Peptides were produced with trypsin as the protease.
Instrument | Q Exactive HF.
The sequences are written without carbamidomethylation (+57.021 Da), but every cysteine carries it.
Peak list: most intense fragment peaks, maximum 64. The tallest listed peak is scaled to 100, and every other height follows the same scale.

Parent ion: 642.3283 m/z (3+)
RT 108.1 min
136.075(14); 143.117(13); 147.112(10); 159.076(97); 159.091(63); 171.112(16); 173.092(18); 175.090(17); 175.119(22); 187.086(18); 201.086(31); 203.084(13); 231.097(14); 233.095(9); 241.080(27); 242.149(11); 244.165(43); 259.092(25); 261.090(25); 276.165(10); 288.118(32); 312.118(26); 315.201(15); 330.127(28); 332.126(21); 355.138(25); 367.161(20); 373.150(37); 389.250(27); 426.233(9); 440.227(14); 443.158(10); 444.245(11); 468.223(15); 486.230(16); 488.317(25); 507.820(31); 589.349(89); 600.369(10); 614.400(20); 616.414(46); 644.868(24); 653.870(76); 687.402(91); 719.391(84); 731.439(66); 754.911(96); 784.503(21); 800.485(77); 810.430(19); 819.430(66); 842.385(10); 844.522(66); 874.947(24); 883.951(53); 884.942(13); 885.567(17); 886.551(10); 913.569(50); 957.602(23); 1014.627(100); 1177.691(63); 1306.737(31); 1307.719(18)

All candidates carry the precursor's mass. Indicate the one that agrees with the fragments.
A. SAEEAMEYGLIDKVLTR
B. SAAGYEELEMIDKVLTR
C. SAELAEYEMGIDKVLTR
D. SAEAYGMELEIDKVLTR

Answer: A

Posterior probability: 99%
Peaks accounted for: [(136.075, "Imm-Y"), (159.076, "b(2)"), (173.092, "int. AE-CO"), (175.090, "int. AM-CO"), (175.119, "y(1)"), (201.086, "int. AE"), (203.084, "int. AM"), (231.097, "int. EE-CO"), (233.095, "int. ME-CO"), (241.080, "int. EE-H2O"), (259.092, "int. EE"), (261.090, "int. ME"), (276.165, "y(2)"), (288.118, "b(3)"), (312.118, "int. AEE-H2O"), (330.127, "int. AEE"), (332.126, "int. EAM"), (389.250, "y(3)"), (488.317, "y(4)"), (507.820, "y(9) 2+"), (589.349, "y(10) 2+"), (616.414, "y(5)"), (644.868, "y(11)-H2O 2+"), (653.870, "y(11) 2+"), (719.391, "y(12) 2+"), (731.439, "y(6)"), (754.911, "y(13) 2+"), (810.430, "y(14)-H2O 2+"), (819.430, "y(14) 2+"), (844.522, "y(7)"), (874.947, "y(15)-H2O 2+"), (883.951, "y(15) 2+"), (957.602, "y(8)"), (1014.627, "y(9)"), (1177.691, "y(10)"), (1306.737, "y(11)")]
Apparently also in the isolation window: VAAVEAEGDAQTGINIVLR, 3+, precursor 642.68. Ions: b(2) 171.112, b(3) 242.149, y(5) 614.400, y(7) 784.503, b(9) 842.385